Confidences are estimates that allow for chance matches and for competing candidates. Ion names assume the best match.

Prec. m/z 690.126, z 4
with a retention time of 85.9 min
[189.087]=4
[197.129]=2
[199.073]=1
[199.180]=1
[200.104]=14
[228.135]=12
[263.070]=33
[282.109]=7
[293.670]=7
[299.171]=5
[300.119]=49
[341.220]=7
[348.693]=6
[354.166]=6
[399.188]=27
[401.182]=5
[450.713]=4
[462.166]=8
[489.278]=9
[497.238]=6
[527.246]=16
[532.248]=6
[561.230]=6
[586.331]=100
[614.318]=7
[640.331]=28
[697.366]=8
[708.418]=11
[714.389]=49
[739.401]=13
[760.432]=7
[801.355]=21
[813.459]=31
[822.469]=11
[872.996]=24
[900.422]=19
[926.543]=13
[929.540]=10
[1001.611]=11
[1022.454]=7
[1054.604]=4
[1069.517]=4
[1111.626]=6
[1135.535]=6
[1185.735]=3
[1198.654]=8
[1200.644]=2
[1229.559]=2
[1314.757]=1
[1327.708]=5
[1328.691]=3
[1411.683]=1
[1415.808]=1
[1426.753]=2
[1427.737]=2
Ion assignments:
760.432  y7
1001.611  y9
1185.735  y11
1314.757  y12
1415.808  y13
708.418  y13²⁺
822.469  y15²⁺
872.996  y16²⁺
929.540  y17²⁺
801.355  b7
401.182  b7²⁺
900.422  b8
450.713  b8²⁺
813.459  y15-H2O²⁺
341.220  internal QVL
Candidate: TAHSFEQVLTDITEAIKLDSGVVKR
Confidence: fairly confident
Modified residues: none; Chemical formula: C121H201N33O40; Theoretical neutral mass: 2756.4709 Da; Bond coverage: 9 of 24; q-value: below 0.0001; Residues whose order the peaks leave open: T1-Q7, D11-I12, A15-I16, K17-L18, D19-R25

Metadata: Species sampled: Mus musculus. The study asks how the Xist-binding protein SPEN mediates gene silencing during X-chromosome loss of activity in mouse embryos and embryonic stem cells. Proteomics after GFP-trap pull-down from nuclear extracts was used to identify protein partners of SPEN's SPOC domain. Protein cleavage by trypsin. Instrument: Q Exactive HF-X; fragmentation: HCD.